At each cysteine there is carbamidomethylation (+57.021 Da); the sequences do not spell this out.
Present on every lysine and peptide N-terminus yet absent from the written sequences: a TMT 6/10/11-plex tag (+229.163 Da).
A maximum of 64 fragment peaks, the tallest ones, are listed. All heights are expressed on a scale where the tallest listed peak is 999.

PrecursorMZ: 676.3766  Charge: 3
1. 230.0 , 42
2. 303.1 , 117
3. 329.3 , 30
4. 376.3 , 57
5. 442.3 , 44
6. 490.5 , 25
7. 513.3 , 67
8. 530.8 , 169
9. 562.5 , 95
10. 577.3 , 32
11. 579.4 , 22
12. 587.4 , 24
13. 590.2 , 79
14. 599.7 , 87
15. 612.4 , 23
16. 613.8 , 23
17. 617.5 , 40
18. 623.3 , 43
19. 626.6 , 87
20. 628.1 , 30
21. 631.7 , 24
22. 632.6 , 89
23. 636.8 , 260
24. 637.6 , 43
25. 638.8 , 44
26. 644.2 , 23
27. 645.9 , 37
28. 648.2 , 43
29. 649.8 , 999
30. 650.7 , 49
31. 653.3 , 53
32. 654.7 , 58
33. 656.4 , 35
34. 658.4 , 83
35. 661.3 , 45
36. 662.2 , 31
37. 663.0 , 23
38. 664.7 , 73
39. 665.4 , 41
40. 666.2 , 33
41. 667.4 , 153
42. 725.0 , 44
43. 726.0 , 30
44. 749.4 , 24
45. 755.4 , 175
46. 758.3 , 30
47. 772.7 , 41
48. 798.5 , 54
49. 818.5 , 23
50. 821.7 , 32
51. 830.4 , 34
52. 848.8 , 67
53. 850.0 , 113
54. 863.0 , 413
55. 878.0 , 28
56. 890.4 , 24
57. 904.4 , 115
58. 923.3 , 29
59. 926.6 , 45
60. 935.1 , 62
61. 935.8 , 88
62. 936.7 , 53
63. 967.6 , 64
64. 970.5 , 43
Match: VIALEPDRPEVFEQR, 0.99
PTMs: only the fixed ones
Calculated mass: 2026.1050 Da
Precursor error: +1.4 ppm
Matched intensity: 36%
Bonds covered: 9 of 14
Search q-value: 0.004
Source protein: Tetratricopeptide repeat domain 13 (Ttc13, A0A1L1SSC7)
Location: 193-207
Precursor neutral mass: 2026.108 Da
Order not fixed by the main ion series: L4-E5, P6-D7, P9-V11, Q14-R15
Matched peaks: 303.1 (y2), 329.3 (b1), 442.3 (b2), 513.3 (b3), 530.8 (y8++), 562.5 (b8++), 636.8 (y10++), 661.3 (y5-NH3), 725.0 (b11++), 755.4 (b5), 798.5 (b12++), 850.0 (y14++), 863.0 (b13++), 904.4 (y7), 967.6 (b7)

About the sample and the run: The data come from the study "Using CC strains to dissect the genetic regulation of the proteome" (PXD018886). The specimen is from Mus musculus. Conditions of this sample: material: liver; strain: Collaborative Cross inbred strains (mixed); mixed: 10 Collaborative Cross mice of both sexes plus pooled reference channel. Enzyme: trypsin. MS/MS on Orbitrap Fusion Lumos, fragmentation by CID. Fragments were measured at unit resolution, so match them within 0.5 m/z.